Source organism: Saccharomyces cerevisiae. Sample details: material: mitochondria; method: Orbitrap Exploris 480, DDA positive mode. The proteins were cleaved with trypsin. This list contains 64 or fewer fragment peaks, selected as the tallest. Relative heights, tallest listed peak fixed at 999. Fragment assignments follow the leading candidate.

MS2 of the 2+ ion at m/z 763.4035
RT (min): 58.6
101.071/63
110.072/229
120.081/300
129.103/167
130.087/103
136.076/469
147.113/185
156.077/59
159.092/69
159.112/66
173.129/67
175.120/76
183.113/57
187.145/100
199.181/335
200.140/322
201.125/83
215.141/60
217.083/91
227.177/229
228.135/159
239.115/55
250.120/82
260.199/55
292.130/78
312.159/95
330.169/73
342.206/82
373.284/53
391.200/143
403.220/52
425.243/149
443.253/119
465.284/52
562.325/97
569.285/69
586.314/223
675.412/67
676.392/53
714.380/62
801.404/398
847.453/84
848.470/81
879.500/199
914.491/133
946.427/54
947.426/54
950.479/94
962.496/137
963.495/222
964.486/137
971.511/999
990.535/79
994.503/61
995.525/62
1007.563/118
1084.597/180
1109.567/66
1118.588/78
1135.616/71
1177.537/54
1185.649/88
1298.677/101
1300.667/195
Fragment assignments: 147.113 = y(1) | 562.325 = y(5) | 675.412 = y(6) | 879.500 = y(8) | 1007.563 = y(9) | 1135.616 = y(10) | 1298.677 = y(11) | 228.135 = b(2) | 391.200 = b(3) | 964.486 = b(8) | 129.103 = y(1)-H2O | 130.087 = y(1)-NH3 | 403.220 = y(7)-NH3++ | 990.535 = y(9)-NH3 | 1118.588 = y(10)-NH3 | 200.140 = a(2) | 101.071 = imm(Q) | 120.081 = imm(F) | 136.076 = imm(Y)
Ranking: {"NLYQQGFLSSLQK": 0.98}
Formula: C69H108N18O21 | Error: -0.8 ppm | Share of listed intensity explained: 33% | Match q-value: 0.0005 | From protein: Small ribosomal subunit protein uS8m (MRPS8, Q03799) | Taxon: Saccharomyces cerevisiae | Neutral mass: 1524.792 Da